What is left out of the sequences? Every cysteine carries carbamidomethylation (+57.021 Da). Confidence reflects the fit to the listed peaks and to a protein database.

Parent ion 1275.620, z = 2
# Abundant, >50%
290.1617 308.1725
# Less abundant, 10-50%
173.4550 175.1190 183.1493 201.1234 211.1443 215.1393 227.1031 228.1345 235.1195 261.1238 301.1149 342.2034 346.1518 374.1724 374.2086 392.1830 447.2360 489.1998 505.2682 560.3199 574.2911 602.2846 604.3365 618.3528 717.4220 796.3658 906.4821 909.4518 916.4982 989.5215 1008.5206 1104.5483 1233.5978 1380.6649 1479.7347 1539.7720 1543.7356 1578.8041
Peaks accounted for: 175.12 (y1) | 290.16 (b3-H2O) | 308.17 (b3) | 374.17 (int PEF) | 906.48 (y8) | 989.52 (b9-H2O) | 1104.55 (y10-CH4SO) | 1479.73 (b13-H2O) | 1543.74 (y13)
Possible sequences:
  GIHPEFNLVVFEDM[Oxidation]AGNQFLTR	toss-up, 60%

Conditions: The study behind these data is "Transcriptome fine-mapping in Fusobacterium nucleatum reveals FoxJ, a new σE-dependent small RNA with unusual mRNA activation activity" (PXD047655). The analysed material came from Fusobacterium nucleatum subsp. nucleatum ATCC 23726. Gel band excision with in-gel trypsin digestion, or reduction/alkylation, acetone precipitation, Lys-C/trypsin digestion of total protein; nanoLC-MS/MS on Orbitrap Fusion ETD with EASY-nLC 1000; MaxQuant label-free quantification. Experimental condition: strain: ATCC 23726; material: cells; genome: NZ_CP028109.1. Digestion protease: trypsin. Mass spectrometer Orbitrap Fusion, fragmentation HCD.